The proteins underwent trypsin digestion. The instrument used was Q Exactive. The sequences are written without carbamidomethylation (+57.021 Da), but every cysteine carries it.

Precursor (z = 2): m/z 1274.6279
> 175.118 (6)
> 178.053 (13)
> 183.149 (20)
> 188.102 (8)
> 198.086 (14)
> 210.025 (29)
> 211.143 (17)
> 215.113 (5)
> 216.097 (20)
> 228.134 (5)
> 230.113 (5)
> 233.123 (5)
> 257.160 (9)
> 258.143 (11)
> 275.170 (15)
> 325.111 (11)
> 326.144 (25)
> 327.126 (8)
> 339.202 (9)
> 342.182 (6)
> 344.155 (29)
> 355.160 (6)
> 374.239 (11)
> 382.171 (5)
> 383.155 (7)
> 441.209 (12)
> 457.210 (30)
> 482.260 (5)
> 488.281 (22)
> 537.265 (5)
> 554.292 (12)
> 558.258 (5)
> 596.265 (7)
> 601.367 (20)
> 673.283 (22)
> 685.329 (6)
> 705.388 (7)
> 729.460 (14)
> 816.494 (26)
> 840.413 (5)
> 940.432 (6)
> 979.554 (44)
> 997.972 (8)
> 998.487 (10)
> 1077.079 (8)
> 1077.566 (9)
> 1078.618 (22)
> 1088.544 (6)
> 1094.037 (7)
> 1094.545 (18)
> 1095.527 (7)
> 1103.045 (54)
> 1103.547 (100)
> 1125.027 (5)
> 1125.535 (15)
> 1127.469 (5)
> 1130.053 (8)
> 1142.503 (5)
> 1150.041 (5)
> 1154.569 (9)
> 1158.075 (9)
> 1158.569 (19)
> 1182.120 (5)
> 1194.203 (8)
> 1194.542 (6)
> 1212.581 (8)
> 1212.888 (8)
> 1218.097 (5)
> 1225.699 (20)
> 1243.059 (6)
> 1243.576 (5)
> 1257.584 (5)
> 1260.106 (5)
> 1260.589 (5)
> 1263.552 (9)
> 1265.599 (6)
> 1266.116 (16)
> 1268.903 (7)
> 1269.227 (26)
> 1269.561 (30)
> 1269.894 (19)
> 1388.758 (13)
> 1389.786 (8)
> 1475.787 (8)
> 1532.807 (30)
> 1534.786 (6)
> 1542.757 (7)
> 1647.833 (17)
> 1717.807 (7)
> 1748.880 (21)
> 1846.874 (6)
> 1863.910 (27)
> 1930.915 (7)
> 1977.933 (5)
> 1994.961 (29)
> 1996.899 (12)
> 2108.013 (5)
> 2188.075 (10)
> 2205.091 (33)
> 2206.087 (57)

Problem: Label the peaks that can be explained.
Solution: 183.149 (int. PI-CO); 188.102 (a(2)); 198.086 (b(2)-H2O); 211.143 (int. PI); 216.097 (b(2)); 228.134 (int. LN); 230.113 (int. TQ); 257.160 (y(2)-H2O); 258.143 (y(2)-NH3); 275.170 (y(2)); 326.144 (b(3)-H2O); 327.126 (b(3)-NH3); 339.202 (int. QPI); 342.182 (int. PIM); 344.155 (b(3)); 374.239 (y(3)); 441.209 (b(4)); 457.210 (int. PIMD); 488.281 (y(4)); 537.265 (b(5)-NH3); 554.292 (b(5)); 558.258 (int. PIMDT); 601.367 (y(5)); 673.283 (int. PIMDTD); 685.329 (b(6)); 729.460 (y(6)); 816.494 (y(7)); 979.554 (y(8)); 997.972 (y(17)^2+); 1078.618 (y(9)); 1094.037 (y(19)-H2O^2+); 1094.545 (y(19)-H2O^2+ iso1); 1103.045 (y(19)^2+); 1103.547 (y(19)^2+ iso1); 1158.075 (y(20)-H2O^2+); 1158.569 (y(20)-NH3^2+); 1225.699 (y(10)); 1266.116 (p-NH3^2+); 1388.758 (y(11)); 1475.787 (y(12)); 1532.807 (y(13)); 1647.833 (y(14)); 1748.880 (y(15)); 1846.874 (y(16)-NH3); 1863.910 (y(16)); 1977.933 (y(17)-NH3); 1994.961 (y(17)); 2108.013 (y(18)); 2188.075 (y(19)-NH3); 2205.091 (y(19)); 2206.087 (y(19) iso1)

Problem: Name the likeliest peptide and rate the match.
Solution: NTQPIMDTDGSYFVYSKLNVQK
Probability correct: 99%

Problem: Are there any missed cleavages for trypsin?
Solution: 1 in total, after K17.